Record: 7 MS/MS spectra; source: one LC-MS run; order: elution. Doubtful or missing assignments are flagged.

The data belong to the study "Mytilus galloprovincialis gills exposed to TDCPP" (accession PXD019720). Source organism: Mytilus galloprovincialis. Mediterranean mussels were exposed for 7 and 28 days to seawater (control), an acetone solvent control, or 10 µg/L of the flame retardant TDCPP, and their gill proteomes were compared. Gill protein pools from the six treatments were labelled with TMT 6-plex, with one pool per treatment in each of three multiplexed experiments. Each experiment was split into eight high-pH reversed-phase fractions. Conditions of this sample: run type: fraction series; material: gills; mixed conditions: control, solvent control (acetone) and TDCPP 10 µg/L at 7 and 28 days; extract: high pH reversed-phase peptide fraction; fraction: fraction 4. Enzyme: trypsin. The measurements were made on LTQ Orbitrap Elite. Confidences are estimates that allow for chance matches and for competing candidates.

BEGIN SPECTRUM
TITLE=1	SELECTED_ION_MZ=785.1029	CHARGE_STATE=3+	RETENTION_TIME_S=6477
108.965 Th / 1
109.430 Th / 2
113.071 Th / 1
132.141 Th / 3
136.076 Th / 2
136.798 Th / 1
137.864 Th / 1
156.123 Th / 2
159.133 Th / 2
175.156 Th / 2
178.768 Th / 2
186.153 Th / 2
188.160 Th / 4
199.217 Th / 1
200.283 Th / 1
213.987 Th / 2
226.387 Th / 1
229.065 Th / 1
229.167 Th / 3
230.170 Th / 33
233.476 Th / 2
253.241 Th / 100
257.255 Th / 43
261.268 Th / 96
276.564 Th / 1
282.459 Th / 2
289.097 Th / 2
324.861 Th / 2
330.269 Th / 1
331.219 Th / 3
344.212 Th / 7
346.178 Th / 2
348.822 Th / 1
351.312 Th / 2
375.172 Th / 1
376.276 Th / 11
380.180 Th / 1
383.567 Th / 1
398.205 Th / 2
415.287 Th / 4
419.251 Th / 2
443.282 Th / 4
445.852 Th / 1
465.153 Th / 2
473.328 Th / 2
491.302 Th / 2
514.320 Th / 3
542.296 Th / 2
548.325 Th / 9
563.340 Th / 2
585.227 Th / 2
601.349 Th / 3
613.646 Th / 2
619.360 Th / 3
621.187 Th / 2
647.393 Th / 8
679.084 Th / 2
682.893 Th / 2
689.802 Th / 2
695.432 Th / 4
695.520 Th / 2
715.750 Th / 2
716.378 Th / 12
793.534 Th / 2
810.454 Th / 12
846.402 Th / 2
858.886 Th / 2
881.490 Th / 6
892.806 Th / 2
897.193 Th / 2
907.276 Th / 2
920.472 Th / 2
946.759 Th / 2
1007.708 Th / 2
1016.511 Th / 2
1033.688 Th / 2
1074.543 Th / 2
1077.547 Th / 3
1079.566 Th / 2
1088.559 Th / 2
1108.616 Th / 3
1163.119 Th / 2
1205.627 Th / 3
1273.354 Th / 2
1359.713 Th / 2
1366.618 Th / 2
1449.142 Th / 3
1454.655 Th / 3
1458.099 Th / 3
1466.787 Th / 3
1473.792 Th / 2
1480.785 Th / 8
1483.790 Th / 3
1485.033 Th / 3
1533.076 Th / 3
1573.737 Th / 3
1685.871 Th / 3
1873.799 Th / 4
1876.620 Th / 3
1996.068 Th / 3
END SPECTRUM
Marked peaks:
y1 +K(tmt) 376.276
y2 +D 491.302
y3 +G 548.325
y4 +V 647.393
y5 +Y 810.454
y6 +A 881.490
y8 +NL 1108.616
b1 +(tmt)-N 344.212
b2 +V 443.282
b3 +A 514.320
b4 +S 601.349
b5 +N(deam) 716.378
b9 1359.713
y9-H2O 1205.627
a2 415.287
imm. Y 136.076
cleaved tag 230.170
Peptide: (tmt)-NVASN(deam)GK(tmt)DNLAYVGDK(tmt) [good, 90%]

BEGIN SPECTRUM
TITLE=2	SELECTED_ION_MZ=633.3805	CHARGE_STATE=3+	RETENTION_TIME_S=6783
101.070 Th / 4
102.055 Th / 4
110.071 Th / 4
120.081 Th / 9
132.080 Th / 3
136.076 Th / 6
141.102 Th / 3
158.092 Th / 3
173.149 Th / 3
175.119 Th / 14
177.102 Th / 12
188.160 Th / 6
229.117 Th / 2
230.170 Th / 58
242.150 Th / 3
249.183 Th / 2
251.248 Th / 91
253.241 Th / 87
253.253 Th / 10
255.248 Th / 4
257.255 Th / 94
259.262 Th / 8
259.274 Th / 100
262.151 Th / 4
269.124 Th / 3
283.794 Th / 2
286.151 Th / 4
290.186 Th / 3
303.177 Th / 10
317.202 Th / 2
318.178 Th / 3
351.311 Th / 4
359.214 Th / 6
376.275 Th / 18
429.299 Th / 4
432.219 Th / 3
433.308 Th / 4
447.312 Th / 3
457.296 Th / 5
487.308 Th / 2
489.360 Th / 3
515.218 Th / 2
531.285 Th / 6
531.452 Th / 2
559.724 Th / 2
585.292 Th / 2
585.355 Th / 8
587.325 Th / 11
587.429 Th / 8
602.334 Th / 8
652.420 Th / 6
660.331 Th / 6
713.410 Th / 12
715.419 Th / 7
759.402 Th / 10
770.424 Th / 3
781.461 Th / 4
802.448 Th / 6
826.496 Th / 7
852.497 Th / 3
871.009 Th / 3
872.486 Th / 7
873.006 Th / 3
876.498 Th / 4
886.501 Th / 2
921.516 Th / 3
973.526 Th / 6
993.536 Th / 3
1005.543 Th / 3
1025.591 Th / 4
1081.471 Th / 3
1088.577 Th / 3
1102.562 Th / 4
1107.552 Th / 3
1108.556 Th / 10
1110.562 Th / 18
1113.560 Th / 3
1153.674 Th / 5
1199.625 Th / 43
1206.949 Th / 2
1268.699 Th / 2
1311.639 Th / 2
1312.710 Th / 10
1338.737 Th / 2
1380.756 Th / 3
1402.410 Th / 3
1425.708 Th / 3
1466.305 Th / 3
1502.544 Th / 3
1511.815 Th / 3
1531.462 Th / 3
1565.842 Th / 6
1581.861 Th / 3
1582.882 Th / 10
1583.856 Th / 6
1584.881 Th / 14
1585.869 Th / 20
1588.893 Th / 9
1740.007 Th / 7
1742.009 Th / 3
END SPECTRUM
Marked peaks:
y1 +K(tmt) 376.275
y2 +L 489.360
y3 +Y 652.420
y4 +E 781.461
y5 +A 852.497
y8(2+) +DK(tmt)T 713.410
b1 +(tmt)-E 359.214
b3 +LD 587.325
imm. E 102.055
imm. Y 136.076
cleaved tag 230.170
Peptide: (tmt)-ELDK(tmt)TAEYLK(tmt) with an M+1 precursor [good, 90%]

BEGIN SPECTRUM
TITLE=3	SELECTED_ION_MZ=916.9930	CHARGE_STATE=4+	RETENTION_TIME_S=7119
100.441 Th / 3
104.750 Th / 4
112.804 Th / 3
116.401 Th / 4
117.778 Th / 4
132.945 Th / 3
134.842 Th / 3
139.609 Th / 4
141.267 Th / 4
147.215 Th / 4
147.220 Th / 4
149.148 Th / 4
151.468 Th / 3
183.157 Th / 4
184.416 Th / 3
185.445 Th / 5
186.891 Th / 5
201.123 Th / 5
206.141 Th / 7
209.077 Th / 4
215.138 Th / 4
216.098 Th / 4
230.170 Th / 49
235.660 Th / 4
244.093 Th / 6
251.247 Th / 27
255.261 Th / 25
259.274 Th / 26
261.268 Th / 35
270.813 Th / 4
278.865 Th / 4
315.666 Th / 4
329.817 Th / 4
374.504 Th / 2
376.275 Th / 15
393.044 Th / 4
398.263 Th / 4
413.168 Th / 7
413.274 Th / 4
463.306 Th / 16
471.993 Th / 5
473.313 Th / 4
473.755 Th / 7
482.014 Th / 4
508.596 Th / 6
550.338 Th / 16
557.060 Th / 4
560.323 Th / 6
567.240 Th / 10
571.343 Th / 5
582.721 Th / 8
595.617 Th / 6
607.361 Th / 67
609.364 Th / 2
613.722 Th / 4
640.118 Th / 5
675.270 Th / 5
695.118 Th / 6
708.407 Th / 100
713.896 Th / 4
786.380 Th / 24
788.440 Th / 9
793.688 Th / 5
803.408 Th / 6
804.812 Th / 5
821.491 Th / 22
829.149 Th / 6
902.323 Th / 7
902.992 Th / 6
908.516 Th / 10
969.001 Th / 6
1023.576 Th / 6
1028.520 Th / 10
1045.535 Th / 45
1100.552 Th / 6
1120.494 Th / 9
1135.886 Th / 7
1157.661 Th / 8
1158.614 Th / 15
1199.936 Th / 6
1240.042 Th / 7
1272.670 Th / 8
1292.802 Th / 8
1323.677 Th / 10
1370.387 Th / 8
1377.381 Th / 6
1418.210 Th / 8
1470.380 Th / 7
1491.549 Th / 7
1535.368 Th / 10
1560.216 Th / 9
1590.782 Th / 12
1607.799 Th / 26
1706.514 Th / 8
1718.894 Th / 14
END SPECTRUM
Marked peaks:
y1 +K(tmt) 376.275
y2 +S 463.306
y3 +S 550.338
y4 +G 607.361
y5 +T 708.407
y6 +L 821.491
y7 +S 908.516
b2 +QD 244.093
b5 +SK(tmt)D 803.408
b7 +LE 1045.535
b8 +I 1158.614
b5-NH3 786.380
a2 216.098
internal PGEE 413.168
internal DSK(tmt) 560.323
cleaved tag 230.170
Peptide: QDSK(tmt)DLEIITTNNK(tmt)PGEEATNSLTGSSK(tmt) [good, 90%]

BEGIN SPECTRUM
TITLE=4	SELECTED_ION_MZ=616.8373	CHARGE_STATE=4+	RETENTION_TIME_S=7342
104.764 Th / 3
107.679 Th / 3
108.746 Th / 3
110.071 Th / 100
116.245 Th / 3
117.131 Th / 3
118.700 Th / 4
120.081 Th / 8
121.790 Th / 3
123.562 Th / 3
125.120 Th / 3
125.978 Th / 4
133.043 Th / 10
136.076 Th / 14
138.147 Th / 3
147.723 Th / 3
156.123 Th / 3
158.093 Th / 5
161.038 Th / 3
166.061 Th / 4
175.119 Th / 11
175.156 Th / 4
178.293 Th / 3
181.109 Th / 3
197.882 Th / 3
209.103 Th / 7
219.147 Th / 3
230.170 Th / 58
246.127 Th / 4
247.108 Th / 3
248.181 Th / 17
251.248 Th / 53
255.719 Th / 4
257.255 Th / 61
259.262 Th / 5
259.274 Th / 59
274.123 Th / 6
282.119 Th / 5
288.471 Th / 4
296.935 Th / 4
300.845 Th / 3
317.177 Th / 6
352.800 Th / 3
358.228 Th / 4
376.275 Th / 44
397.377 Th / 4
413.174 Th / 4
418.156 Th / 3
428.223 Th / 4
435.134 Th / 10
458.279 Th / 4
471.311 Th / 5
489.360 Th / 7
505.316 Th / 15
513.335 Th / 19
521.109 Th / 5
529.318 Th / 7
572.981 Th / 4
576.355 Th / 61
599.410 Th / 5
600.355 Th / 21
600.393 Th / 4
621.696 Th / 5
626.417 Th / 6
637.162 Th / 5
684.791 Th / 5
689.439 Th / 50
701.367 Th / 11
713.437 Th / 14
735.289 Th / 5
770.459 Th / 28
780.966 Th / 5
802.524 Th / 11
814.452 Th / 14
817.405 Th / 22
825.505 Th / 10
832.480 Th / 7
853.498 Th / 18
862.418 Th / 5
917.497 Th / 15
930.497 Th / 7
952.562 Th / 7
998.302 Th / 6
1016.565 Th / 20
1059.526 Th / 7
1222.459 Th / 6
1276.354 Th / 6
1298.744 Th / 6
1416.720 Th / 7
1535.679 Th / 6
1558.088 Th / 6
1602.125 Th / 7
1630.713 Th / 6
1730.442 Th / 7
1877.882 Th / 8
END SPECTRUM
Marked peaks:
y1 +K(tmt) 376.275
y2 +E 505.316
y3 +A 576.355
y4 +I 689.439
y5 +L 802.524
b3 +(tmt)-ELG 529.318
b4 +A 600.355
b5 +L 713.437
b6 +G 770.459
b7 +M(ox) 917.497
b8 +V 1016.565
b7-CH4SO 853.498
b8-CH4SO 952.562
imm. H 110.071
cleaved tag 230.170
Peptide: (tmt)-ELGALGM(ox)VHAEN(deam)GHLIAEK(tmt) [good, 90%]

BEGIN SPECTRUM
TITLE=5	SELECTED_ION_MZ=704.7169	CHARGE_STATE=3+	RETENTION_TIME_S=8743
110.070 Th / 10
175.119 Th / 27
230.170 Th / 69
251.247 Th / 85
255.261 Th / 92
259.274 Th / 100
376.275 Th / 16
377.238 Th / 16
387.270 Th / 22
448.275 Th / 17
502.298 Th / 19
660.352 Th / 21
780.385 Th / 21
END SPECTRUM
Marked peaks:
y1 +R 175.119
y3 +VI 387.270
y4 +D 502.298
y6 +YD 780.385
b1 +(tmt)-F 377.238
b2 +A 448.275
b4 +PD 660.352
cleaved tag 230.170
Peptide: (tmt)-FAPDSLK(tmt)N(deam)YDDVIR [good, 90%]

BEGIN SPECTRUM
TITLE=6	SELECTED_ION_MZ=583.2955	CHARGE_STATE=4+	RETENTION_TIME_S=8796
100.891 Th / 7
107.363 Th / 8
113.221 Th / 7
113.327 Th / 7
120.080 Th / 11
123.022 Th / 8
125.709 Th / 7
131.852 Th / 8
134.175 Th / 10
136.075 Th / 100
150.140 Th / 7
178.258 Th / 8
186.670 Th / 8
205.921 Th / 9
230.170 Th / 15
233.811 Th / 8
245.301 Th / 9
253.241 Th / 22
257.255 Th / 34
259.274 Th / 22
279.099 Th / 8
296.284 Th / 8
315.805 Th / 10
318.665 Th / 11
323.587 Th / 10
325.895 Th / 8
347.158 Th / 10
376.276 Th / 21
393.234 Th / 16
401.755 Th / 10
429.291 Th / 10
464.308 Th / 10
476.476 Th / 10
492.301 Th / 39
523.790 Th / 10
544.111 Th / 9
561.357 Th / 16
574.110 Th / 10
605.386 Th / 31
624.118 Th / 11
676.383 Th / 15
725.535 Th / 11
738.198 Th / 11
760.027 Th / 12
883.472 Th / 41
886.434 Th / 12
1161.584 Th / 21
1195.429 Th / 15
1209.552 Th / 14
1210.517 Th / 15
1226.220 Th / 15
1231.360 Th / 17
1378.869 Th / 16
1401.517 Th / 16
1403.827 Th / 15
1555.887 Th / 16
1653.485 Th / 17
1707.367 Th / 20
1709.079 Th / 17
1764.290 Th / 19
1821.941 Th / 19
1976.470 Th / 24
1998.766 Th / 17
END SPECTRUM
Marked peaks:
y1 +K(tmt) 376.276
y3 +GQ 561.357
y4 +N(deam) 676.383
b1 +(tmt)-Y 393.234
b2 +V 492.301
b3 +L 605.386
b5 +YD 883.472
a2 464.308
imm. Y 136.075
cleaved tag 230.170
Peptide: (tmt)-YVLYDYNYTTEN(deam)GQK(tmt) [tentative, 50%]

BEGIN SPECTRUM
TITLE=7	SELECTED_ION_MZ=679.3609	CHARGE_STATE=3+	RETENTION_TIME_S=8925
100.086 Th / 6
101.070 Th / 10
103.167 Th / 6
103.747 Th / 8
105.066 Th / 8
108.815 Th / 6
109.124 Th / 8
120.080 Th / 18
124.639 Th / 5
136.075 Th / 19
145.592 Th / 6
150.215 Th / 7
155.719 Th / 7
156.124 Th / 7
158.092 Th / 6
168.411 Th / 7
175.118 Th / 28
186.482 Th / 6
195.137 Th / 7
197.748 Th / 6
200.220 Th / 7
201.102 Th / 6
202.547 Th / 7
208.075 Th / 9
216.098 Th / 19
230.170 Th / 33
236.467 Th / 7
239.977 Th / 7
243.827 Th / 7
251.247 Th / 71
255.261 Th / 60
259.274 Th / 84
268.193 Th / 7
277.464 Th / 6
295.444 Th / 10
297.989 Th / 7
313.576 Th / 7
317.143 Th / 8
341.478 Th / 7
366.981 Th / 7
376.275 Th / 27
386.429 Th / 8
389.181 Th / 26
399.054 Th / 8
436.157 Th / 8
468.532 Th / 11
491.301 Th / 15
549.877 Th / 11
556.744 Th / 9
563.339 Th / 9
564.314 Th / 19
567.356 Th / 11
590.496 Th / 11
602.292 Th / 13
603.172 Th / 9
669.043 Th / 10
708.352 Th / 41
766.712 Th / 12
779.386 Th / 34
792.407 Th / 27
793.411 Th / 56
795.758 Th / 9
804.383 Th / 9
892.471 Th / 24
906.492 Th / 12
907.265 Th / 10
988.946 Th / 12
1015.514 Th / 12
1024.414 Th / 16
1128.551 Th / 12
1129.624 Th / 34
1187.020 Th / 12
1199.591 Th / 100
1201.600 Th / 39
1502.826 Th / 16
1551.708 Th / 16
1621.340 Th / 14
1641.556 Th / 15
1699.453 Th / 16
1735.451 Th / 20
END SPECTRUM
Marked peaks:
y1 +K(tmt) 376.275
y2 +D 491.301
y4 +GC(cam) 708.352
y5 +A 779.386
y6 +L 892.471
b2 +SQ 216.098
b3 +T 317.143
b7 804.383
imm. Q 101.070
imm. Y 136.075
cleaved tag 230.170
Peptide: SQTPYQVNLLLAGC(cam)DK(tmt) [good, 90%]